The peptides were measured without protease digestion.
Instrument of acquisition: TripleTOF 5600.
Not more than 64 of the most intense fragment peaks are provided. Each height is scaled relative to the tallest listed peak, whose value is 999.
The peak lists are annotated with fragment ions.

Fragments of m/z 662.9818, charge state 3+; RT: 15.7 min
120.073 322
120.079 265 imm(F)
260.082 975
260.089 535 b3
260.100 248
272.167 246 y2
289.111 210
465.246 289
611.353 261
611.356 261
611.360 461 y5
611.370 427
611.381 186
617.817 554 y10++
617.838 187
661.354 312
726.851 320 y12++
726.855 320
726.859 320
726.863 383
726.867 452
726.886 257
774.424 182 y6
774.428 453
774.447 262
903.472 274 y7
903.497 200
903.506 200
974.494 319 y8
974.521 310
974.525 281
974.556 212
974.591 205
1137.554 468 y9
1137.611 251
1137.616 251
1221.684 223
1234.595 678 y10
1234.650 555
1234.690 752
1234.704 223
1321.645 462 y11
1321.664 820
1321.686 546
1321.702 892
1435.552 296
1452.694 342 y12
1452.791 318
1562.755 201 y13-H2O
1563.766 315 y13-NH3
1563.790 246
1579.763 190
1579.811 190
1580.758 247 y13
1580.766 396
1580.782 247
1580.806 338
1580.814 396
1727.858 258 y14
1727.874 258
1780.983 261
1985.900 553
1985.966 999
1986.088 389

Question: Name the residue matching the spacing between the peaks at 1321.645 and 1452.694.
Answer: The spacing comes out at 131.049. That corresponds to methionine (M), residue mass 131.040.

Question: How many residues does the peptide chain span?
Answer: 17 residues.

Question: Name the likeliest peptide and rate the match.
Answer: SGDFQMSPYAEYPKNPR
Match probability: 99%